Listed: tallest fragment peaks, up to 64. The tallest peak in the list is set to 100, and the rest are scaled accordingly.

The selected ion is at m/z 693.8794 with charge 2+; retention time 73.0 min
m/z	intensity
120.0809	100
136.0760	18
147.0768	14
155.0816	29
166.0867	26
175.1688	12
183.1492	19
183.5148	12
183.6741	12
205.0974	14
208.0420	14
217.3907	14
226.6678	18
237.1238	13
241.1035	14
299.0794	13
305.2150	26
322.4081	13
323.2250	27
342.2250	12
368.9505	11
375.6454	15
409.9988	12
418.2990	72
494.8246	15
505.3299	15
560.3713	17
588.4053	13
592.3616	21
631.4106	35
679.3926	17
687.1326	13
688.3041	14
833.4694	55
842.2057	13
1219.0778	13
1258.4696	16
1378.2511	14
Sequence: [+304.2071]-LSSSPGLFGAF, probability 99%
Modified residues: a TMTpro tag on the N-terminus | Chemical formula: C59[13C]7H100N12[15N]2O18 | Error: -5.3 ppm | Explained intensity: 49% | Protein: Regulation of nuclear pre-mRNA domain-containing protein 2 (RPRD2, Q5VT52) | Position in protein: 906-916 | Measured neutral mass: 1385.744 Da | Termini: one end was not made by the enzyme
Peak identities:
120.0809	100	imm. F
136.0760	18	none
147.0768	14	none
155.0816	29	internal PG
166.0867	26	y1
175.1688	12	none
183.1492	19	none
183.5148	12	none
183.6741	12	none
205.0974	14	internal FG
208.0420	14	none
217.3907	14	none
226.6678	18	none
237.1238	13	y2
241.1035	14	none
299.0794	13	none
305.2150	26	tag ion
322.4081	13	none
323.2250	27	none
342.2250	12	none
368.9505	11	none
375.6454	15	none
409.9988	12	none
418.2990	72	b1
494.8246	15	none
505.3299	15	b2
560.3713	17	none
588.4053	13	none
592.3616	21	b3
631.4106	35	none
679.3926	17	b4
687.1326	13	none
688.3041	14	none
833.4694	55	b6
842.2057	13	none
1219.0778	13	none
1258.4696	16	none
1378.2511	14	none

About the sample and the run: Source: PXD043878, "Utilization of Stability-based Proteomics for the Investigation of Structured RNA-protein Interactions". Sample origin: Homo sapiens. The sample: strain: LNCaP; material: nuclear lysate. Protease for the digest: trypsin. The spectra come from Orbitrap Exploris 480, and fragmentation was by HCD.